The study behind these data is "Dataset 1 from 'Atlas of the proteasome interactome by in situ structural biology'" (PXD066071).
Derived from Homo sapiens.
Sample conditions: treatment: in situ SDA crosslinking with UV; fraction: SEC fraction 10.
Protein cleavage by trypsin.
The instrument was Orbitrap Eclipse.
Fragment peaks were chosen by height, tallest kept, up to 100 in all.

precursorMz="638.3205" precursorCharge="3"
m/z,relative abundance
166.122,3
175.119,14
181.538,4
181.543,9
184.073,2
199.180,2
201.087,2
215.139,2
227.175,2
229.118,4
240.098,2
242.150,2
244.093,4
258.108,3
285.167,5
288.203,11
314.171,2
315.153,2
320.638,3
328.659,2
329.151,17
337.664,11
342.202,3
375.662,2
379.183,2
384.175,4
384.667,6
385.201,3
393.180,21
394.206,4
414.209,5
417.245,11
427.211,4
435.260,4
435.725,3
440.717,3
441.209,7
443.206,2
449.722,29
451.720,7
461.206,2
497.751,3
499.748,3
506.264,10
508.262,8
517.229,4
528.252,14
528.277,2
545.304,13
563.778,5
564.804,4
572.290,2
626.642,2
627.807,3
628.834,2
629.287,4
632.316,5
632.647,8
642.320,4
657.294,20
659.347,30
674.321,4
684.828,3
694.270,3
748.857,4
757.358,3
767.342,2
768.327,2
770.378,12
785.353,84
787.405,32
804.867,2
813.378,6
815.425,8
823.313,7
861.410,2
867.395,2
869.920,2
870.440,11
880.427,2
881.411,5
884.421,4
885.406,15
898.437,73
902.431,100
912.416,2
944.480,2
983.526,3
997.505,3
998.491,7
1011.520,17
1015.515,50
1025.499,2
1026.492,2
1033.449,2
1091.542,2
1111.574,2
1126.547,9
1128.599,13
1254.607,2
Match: RQENEQLLDQNQEIR
Assignment confidence: very high
Formula: C77H129N27O30; Theoretical neutral mass: 1911.9399 Da; Mass error: -0.1 ppm; Bonds covered: 13 of 14; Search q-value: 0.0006; Taxon: Homo sapiens
Ions assigned: 175.119 (y1), 199.180 (LL-CO internal), 227.175 (LL internal), 229.118 (LD internal), 240.098 (QE-H2O internal), 242.150 (QL internal), 244.093 (EN internal), 258.108 (QE internal), 285.167 (b2), 288.203 (y2), 320.638 (b5-NH3++), 329.151 (b5++), 342.202 (LLD internal), 384.175 (b6-H2O++), 384.667 (b6-NH3++), 385.201 (y6-H2O++), 393.180 (b6++), 394.206 (y6++), 414.209 (b3), 417.245 (y3), 440.717 (b7-H2O++), 441.209 (b7-NH3++), 443.206 (y7-NH3++), 449.722 (b7++), 451.720 (y7++), 497.751 (b8-NH3++), 499.748 (y8-NH3++), 506.264 (b8++), 508.262 (y8++), 528.252 (b4), 528.277 (y4-NH3), 545.304 (y4), 563.778 (b9++), 564.804 (y9++), 627.807 (b10++), 628.834 (y10++), 632.316 (parent-H2O+++), 632.647 (parent-NH3+++), 642.320 (y5-NH3), 657.294 (b5), 659.347 (y5), 684.828 (b11++), 748.857 (b12++), 757.358 (a6), 767.342 (b6-H2O), 768.327 (b6-NH3), 770.378 (y6-NH3), 785.353 (b6), 787.405 (y6), 804.867 (b13-NH3++), 813.378 (b13++), 861.410 (b14-NH3++), 869.920 (b14++), 870.440 (a7), 880.427 (b7-H2O), 881.411 (b7-NH3), 884.421 (y7-H2O), 885.406 (y7-NH3), 898.437 (b7), 902.431 (y7), 983.526 (a8), 997.505 (y8-H2O), 998.491 (y8-NH3), 1011.520 (b8), 1015.515 (y8), 1111.574 (y9-NH3), 1126.547 (b9), 1128.599 (y9), 1254.607 (b10)